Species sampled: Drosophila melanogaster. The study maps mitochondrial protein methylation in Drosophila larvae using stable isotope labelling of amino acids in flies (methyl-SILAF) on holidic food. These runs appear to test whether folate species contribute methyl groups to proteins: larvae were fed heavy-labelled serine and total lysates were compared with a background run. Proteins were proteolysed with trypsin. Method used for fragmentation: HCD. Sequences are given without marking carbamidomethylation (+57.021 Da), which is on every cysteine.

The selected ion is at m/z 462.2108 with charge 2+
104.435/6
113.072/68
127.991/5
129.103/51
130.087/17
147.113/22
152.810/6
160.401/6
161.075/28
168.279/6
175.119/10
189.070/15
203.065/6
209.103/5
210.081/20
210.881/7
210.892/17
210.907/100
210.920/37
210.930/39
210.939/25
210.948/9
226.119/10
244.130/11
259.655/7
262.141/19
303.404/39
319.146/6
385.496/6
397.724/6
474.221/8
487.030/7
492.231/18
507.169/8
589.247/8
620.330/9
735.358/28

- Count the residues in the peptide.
  A total of 8 residues.

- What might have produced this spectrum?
  GMDKTEDK, 99%

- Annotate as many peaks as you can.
  147.113 y1
262.141 y2
492.231 y4
620.330 y5
735.358 y6
189.070 b2
129.103 y1-H2O
130.087 y1-NH3
244.130 y2-H2O
474.221 y4-H2O
161.075 a2

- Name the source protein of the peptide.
  Heat shock 70 kDa protein cognate 5 (Hsc70-5, P29845), residues 231 to 238.